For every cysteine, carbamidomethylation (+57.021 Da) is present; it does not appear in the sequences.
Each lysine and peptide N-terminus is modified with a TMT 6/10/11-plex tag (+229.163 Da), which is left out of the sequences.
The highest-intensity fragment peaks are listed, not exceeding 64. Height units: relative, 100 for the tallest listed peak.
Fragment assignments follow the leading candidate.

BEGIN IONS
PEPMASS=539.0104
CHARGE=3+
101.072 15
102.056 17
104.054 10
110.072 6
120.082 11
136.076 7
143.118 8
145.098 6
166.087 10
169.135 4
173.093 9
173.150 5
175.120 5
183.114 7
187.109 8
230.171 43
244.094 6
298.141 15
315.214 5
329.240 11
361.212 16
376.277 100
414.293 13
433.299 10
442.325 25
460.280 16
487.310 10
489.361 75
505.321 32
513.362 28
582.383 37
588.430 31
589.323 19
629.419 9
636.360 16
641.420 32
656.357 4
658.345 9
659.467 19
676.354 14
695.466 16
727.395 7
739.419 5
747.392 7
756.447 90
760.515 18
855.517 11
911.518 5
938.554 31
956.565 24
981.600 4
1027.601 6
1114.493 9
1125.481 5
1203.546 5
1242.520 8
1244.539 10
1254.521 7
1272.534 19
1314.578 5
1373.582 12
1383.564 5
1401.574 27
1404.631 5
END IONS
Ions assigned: y(1) (376.277); y(2) (489.361); y(3) (588.430); y(4) (659.467); y(5) (760.515); b(1) (329.240); b(2) (442.325); b(3) (513.362); b(4) (641.420); b(5) (756.447); b(6) (855.517); b(7) (956.565); b(8) (1027.601); b(5)-NH3 (739.419); b(7)-H2O (938.554); internal TA-CO (145.098); internal TA (173.093); internal QD (244.094); Imm-Q (101.072); tag ion (230.171)
Best match: VLAQDVTAVLK (secure, 99%)
Modified residues: only the fixed ones; Formula: C68[13C]8H133N15[15N]2O20; Monoisotopic mass: 1614.0122 Da; Error: -1.7 ppm; Intensity explained: 55%; Bonds covered: 10 of 10; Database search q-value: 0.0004; Protein match: Phosphoribosylformylglycinamidine cyclo-ligase (purM, Q0K769); Residues: 264-274; Protein's organism: Cupriavidus necator; Measured neutral mass: 1614.009 Da; Order not shown by the fragments: none

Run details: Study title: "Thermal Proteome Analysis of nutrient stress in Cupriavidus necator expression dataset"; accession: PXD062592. The sample is from Cupriavidus necator H16. Sample details: strain: H16; material: cells. Protein cleavage by trypsin. The instrument was Q Exactive. Fragment peaks have been charge-reduced to 1+ wherever their charge could be determined.